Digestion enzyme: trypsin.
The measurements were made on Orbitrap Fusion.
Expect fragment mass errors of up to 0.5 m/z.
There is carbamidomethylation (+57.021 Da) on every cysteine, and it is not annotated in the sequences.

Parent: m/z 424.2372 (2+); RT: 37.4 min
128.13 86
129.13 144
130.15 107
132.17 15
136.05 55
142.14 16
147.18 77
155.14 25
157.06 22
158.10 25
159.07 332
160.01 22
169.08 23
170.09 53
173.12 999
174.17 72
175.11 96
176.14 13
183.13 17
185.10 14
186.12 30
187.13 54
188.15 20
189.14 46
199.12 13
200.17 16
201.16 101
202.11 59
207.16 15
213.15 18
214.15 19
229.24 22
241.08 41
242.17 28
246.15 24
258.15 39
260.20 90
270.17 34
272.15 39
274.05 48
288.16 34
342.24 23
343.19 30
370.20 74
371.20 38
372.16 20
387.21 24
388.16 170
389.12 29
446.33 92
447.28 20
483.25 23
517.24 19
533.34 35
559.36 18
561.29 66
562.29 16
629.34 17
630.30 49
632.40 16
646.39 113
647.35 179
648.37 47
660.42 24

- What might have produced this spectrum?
  TVNSWLK
P(correct): 98%

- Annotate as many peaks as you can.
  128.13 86 ?
129.13 144 y1-H2O
130.15 107 ?
132.17 15 ?
136.05 55 ?
142.14 16 ?
147.18 77 y1
155.14 25 ?
157.06 22 ?
158.10 25 ?
159.07 332 Imm-W
160.01 22 ?
169.08 23 ?
170.09 53 ?
173.12 999 a2
174.17 72 ?
175.11 96 ?
176.14 13 ?
183.13 17 ?
185.10 14 ?
186.12 30 ?
187.13 54 ?
188.15 20 ?
189.14 46 ?
199.12 13 ?
200.17 16 ?
201.16 101 b2
202.11 59 ?
207.16 15 ?
213.15 18 ?
214.15 19 ?
229.24 22 ?
241.08 41 ?
242.17 28 ?
246.15 24 ?
258.15 39 ?
260.20 90 y2
270.17 34 ?
272.15 39 ?
274.05 48 ?
288.16 34 ?
342.24 23 ?
343.19 30 ?
370.20 74 ?
371.20 38 ?
372.16 20 ?
387.21 24 ?
388.16 170 ?
389.12 29 ?
446.33 92 y3
447.28 20 y3 isotope
483.25 23 ?
517.24 19 ?
533.34 35 y4
559.36 18 ?
561.29 66 ?
562.29 16 ?
629.34 17 ?
630.30 49 ?
632.40 16 ?
646.39 113 ?
647.35 179 y5
648.37 47 y5 isotope
660.42 24 ?

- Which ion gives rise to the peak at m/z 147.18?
  Assignment for m/z 147.18: y1, i.e. the last residue (K), charge 1+.

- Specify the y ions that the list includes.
  y1, y2, y3, y4 and y5.

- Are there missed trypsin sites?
  No.

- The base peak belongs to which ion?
  m/z 173.12 is identified as a2, representing the first 2 residues (TV), charge 1+, minus CO.